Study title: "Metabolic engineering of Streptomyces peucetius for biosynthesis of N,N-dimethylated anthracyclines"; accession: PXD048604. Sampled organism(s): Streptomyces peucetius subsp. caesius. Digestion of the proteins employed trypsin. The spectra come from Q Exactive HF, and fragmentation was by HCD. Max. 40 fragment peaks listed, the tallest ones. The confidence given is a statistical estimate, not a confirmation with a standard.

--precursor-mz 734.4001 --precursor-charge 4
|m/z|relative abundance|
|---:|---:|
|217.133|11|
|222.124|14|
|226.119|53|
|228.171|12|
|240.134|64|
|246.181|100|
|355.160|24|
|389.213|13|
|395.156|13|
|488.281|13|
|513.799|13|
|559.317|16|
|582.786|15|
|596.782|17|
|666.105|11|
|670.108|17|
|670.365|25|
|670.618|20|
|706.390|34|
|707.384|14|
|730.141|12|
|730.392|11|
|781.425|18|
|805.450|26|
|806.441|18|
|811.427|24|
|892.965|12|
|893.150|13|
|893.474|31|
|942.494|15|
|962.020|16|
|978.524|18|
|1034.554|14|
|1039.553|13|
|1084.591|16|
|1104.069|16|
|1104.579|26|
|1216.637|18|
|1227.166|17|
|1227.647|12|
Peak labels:
246.18,y2+
513.80,y9++
892.97,y16++
942.49,y17++
1034.55,y19++
893.15,y25+++
670.11,y25++++
228.17,y2-H2O+
240.13,b2-H2O+
730.14,prec-NH3++++
355.16,int. PQE
730.39,prec-NH3++++ isotope
Proposed peptide: EKPQEGVVLAVGPGRFEN[Deamidated]GERLPLDVK, 55%; something else, 45%
Measured neutral mass: 2933.571 Da